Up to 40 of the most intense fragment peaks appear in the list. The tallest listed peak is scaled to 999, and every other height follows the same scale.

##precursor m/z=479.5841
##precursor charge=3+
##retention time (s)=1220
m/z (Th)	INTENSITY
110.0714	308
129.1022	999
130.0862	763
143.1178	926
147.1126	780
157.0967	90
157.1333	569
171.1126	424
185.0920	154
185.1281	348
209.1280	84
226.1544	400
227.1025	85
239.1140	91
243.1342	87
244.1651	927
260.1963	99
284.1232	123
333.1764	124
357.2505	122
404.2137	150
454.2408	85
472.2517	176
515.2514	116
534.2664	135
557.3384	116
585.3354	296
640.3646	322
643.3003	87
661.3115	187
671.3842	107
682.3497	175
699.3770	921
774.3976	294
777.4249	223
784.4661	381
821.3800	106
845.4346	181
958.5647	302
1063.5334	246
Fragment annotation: 147.11 y1 | 244.17 y2 | 357.25 y3 | 640.36 y6 | 777.42 y7 | 171.11 b2 | 129.10 y1-H2O | 130.09 y1-NH3 | 226.15 y2-H2O | 143.12 a2 | 284.12 int GPE | 110.07 Imm-H
First choice: VATTGETHGPELPK
Certainty: 90%
Modifications: none; Calculated monoisotopic mass: 1435.7307 Da; Precursor mass error: -0.2 ppm; Backbone bonds with an ion: 6 of 13; Protein: Glutamate--tRNA ligase (gltX, A0A0B6ADX5); Protein's organism: Priestia megaterium; Stretches of unproven order: V1-A2, T3-T7, G9-E11
Looks chimeric with: IAIEQAGEK (2+, m/z 479.76): 185.13 b2 | 333.18 y3 | 404.21 y4 | 661.31 y6 | 774.40 y7 | 845.43 y8

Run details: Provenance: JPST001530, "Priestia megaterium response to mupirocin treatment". Material from Priestia megaterium NBRC 15308 = ATCC 14581 was analysed. Sample details: strain: NBRC 15308 (ATCC 14581). Digest: trypsin. Recorded on Q Exactive.